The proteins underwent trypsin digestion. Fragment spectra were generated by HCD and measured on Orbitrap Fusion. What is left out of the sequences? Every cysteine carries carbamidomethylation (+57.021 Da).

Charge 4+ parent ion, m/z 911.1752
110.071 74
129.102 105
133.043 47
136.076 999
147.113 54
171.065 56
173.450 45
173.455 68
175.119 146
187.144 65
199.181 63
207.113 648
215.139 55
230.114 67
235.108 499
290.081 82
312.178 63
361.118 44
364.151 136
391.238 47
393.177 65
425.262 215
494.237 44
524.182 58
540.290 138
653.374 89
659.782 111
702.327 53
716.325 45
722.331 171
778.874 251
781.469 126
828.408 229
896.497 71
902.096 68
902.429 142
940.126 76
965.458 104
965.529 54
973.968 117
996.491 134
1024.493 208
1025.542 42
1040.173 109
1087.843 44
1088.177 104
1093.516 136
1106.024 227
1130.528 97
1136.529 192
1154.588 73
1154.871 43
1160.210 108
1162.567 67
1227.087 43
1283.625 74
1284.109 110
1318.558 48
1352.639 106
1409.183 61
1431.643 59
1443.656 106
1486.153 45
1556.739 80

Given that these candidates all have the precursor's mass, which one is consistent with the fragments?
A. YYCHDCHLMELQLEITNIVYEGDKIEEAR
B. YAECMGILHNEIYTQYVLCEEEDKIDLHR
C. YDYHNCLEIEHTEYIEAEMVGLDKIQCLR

B fits best. The b and y ion matches total 2 for A, 37 for B and 2 for C.

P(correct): 99%
Identified fragments:
mz,ion
175.12,y1
312.18,y2
425.26,y3
540.29,y4
653.37,y5
781.47,y6
391.24,y6^2
896.50,y7
1025.54,y8
1154.59,y9
1283.63,y10
1443.66,y11
722.33,y11^2
1556.74,y12
778.87,y12^2
828.41,y13^2
973.97,y15^2
1024.49,y16^2
1106.02,y17^2
1162.57,y18^2
1227.09,y19^2
1284.11,y20^2
1352.64,y21^2
902.10,y21^3
1409.18,y22^2
996.49,y24^3
1040.17,y25^3
1093.52,y26^3
1136.53,y27^3
1160.21,y28^3
235.11,b2
364.15,b3
524.18,b4
1318.56,b11
659.78,b11^2
1431.64,b12
716.33,b12^2
965.46,y15-17^2
1486.15,b24-18^2
207.11,a2
230.11,internal TQ
290.08,internal EC
361.12,internal AEC
393.18,internal YTQ
494.24,internal LHNE
110.07,H immonium
133.04,C(cam) immonium
136.08,Y immonium
902.43,y21^3+i